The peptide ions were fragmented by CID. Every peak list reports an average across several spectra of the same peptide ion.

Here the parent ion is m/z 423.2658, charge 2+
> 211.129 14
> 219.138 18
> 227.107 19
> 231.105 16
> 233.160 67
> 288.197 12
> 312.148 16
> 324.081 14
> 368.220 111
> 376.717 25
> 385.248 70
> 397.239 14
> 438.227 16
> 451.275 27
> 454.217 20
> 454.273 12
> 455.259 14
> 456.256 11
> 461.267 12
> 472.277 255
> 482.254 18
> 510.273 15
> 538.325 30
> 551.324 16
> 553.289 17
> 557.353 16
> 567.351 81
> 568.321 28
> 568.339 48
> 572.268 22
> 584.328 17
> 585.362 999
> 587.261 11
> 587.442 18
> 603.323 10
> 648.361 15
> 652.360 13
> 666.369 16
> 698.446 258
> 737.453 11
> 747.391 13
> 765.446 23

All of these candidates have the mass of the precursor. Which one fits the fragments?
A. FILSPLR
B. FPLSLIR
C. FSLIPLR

FILSPLR, labeled A. The b and y ion matches total 6 for A, 2 for B and 4 for C.

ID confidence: 0.99
Fragment annotation: 233.160 a_2, 288.197 y_2, 368.220 y_3-NH3, 385.248 y_3, 454.273 y_4-H2O, 455.259 y_4-NH3, 461.267 b_4, 472.277 y_4, 567.351 y_5-H2O, 568.339 y_5-NH3, 585.362 y_5, 698.446 y_6